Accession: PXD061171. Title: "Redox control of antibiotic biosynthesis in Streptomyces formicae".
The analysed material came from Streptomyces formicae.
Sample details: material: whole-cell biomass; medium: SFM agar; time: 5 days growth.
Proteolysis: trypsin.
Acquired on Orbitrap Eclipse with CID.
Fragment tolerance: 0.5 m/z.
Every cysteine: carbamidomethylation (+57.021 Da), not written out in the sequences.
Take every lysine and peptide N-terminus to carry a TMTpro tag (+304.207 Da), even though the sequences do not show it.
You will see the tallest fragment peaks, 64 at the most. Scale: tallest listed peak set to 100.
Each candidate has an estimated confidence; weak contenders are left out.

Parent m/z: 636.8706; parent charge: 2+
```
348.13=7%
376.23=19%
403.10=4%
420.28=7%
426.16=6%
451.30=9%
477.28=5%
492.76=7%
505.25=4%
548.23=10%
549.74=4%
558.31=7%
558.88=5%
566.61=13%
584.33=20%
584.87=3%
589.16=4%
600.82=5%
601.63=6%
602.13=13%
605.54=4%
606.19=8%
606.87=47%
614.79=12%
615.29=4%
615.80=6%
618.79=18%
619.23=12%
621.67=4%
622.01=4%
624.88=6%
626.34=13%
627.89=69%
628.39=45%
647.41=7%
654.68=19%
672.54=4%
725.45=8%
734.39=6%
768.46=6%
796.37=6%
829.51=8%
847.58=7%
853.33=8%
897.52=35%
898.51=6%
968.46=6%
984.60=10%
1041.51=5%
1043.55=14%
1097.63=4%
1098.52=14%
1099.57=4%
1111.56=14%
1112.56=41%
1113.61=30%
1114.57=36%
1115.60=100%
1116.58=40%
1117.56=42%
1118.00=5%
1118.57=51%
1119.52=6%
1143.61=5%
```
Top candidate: ATAVSLHGGR (high, 99%)
Formula: C48[13C]7H94N16[15N]2O16
Monoisotopic mass: 1271.7271 Da
Error: -0.3 ppm
Bond coverage: 9 of 9
Protein: Isochorismatase (KY5_4524c, A0A291QD41)
Identified fragments:
376.23,b1
426.16,y4
477.28,b2
548.23,b3
626.34,y6
627.89,parent-H2O++
647.41,b4
725.45,y7
734.39,b5
796.37,y8
829.51,b6-H2O
847.58,b6
897.52,y9
898.51,y9 13C
984.60,b7
1041.51,b8
1098.52,b9
1099.57,b9 13C